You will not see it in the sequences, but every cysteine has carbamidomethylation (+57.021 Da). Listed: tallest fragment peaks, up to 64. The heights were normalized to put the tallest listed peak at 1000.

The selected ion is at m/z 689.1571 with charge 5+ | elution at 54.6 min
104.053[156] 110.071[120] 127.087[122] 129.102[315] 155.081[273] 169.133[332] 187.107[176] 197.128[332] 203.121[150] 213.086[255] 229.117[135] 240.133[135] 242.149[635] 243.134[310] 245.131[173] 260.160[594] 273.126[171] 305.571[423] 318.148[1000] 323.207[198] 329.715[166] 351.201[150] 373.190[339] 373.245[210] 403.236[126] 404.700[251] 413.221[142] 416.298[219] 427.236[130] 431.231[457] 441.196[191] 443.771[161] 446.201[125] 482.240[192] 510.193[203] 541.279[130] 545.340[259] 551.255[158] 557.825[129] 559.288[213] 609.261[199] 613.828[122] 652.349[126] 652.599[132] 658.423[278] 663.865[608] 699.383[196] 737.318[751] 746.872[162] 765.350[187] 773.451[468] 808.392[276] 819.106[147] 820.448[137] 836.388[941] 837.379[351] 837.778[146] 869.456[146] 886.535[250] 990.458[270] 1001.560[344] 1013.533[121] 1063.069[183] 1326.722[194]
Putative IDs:
1) AGVGEHADVPGPVMVEEKLEAPDIDLDLELRK | 99%
Formula: C150H245N39O51S; Theoretical neutral mass: 3440.7497 Da; Precursor mass error: -0.2 ppm; Neutral mass: 3440.749 Da; Order not shown by the fragments: A1-H6, A7-D8, P10-G11, P12-M14, E16-K18, L19-E20, P22-D23, L30-K32
Marked peaks:
104.053: Imm-M
110.071: Imm-H
129.102: y1-H2O+
329.715: y5++
351.201: int(VPGP)
416.298: y3+
427.236: int(PVMV)
441.196: int(PDID)
443.771: y7++
482.240: int(PGPVM)
545.340: y4+
551.255: b6+
557.825: y9++
658.423: y5+
663.865: y11++
699.383: y12++
737.318: b8+
773.451: y6+
808.392: a9+
820.448: y14++
836.388: b9+
869.456: y23+++
886.535: y7+
990.458: b11+
1001.560: y8+
1013.533: y17++
1063.069: y18++
1326.722: y11+

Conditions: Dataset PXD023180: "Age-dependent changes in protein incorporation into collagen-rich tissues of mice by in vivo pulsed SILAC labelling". In terms of species, the sample is from Mus musculus. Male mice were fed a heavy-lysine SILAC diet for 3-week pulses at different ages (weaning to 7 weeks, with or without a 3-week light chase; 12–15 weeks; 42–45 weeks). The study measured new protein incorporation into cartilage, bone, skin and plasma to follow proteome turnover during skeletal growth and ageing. Experimental condition: treatment: pulsed SILAC heavy lysine diet. The peptides result from digestion with trypsin. These are HCD spectra.